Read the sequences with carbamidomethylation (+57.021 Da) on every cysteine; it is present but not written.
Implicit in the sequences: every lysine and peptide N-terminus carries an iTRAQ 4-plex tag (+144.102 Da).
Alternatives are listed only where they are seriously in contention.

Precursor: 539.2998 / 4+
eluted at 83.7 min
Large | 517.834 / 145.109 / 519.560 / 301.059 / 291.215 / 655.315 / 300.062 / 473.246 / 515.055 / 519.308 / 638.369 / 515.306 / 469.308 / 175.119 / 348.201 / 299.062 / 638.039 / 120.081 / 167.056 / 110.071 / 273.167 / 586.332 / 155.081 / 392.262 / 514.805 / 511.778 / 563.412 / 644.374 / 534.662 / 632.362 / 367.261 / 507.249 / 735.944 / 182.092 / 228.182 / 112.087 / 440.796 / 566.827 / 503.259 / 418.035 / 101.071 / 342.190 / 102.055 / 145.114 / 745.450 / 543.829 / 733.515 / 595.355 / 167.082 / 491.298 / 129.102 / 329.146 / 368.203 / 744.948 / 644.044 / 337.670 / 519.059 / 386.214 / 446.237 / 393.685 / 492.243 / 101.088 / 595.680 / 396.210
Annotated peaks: 101.071 [Imm-Q], 102.055 [Imm-E], 112.087 [Imm-R-NH3], 120.081 [Imm-F], 145.109 [tag ion], 273.167 [b1], 291.215 [y1], 367.261 [y4++], 368.203 [int(PNR)], 440.796 [y5++], 469.308 [y6++], 473.246 [b3], 511.778 [b8-H3PO4++], 514.805 [precursor-H3PO4++++], 515.055 [precursor-H3PO4++++ iso1], 515.306 [precursor-H3PO4++++ iso2], 517.834 [y7++], 563.412 [y2], 586.332 [b4], 733.515 [y4], 735.944 [y11-H3PO4++]
Call: QAELPNRS[Phospho]PGFGIKK
Conf.: 0.99
Chemical formula: C85[13C]9H157N25[15N]3O27P | Theoretical neutral mass: 2153.1724 Da | Error: -1.0 ppm | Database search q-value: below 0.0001 | Protein match: Pre-mRNA-processing factor 40 homolog B (Prpf40b, Q80W14) | Residues the ladder does not order: A2-E3, P5-S8, G12-I13

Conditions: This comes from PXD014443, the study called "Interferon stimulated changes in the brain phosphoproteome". Sample organism: Mus musculus. Recorded for this sample: material: primary astrocytes; extract: singly phosphorylated peptides; fraction: 2. Digest: trypsin. The mass spectrometer used for acquisition was Q Exactive.